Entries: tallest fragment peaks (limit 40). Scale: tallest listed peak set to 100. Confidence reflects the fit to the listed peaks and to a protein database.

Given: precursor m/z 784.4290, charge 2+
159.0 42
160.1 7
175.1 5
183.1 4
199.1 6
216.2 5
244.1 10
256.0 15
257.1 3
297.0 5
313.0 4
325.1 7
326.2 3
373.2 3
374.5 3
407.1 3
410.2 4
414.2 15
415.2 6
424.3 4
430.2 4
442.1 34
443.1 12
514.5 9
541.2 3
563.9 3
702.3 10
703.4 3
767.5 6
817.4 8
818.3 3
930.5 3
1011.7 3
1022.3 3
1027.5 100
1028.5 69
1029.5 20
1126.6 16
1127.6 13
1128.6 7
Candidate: [Formyl]-GIGWVPIDSLEVVR 0.80
Peak assignments: y1 (175.1); y3 (373.2); y6 (702.3); y7 (817.4); y8 (930.5); y9 (1027.5); y9^2 (514.5); y10 (1126.6); y10^2 (563.9); b2 (199.1); b3 (256.0); b4 (442.1); b5 (541.2); a4 (414.2); imm. W (159.0); b4 iso1 (443.1); y6 iso1 (703.4); y7 iso1 (818.3); y9 iso1 (1028.5); y10 iso1 (1127.6)

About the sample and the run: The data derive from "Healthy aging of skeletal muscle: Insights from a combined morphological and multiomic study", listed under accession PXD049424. Sample source (organism): Homo sapiens. Experimental condition: material: skeletal muscle biopsy; clinical group: healthy (no neuromuscular disorder); extract: whole tissue protein lysate, tryptic digest. Protease for the digest: trypsin. Instrument: Orbitrap Fusion Lumos; fragmentation: HCD. Fragment masses are of low resolution, good to about 0.5 m/z.